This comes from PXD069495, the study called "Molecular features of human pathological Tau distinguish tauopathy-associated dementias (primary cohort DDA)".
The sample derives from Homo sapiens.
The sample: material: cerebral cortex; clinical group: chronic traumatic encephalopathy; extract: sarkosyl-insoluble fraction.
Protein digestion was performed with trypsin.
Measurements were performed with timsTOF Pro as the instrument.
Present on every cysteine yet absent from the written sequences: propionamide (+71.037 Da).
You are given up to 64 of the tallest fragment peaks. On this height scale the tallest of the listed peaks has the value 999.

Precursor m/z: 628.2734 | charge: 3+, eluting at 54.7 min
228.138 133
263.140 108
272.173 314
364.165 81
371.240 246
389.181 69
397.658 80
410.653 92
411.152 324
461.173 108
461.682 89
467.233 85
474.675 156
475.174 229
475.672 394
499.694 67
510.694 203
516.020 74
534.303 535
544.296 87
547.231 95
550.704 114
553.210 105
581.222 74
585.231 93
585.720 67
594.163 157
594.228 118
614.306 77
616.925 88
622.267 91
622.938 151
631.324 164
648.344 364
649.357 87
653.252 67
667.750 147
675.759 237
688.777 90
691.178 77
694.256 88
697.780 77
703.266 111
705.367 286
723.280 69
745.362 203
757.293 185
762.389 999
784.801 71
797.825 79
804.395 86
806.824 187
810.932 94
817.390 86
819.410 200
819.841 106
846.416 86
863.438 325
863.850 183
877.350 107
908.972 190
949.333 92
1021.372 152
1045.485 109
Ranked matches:
#1 INVYYNEATGGNYVPR + an iron(III) ion in place of three protons (+52.911 Da) (site open)	90%
Marked peaks: 272.173 -> y2, 371.240 -> y3, 534.303 -> y4, 648.344 -> y5, 705.367 -> y6, 762.389 -> y7, 863.438 -> y8, 228.138 -> b2, 949.333 -> b7, 631.324 -> y5-NH3, 745.362 -> y7-NH3, 846.416 -> y8-NH3, 622.267 -> precursor-H2O^3+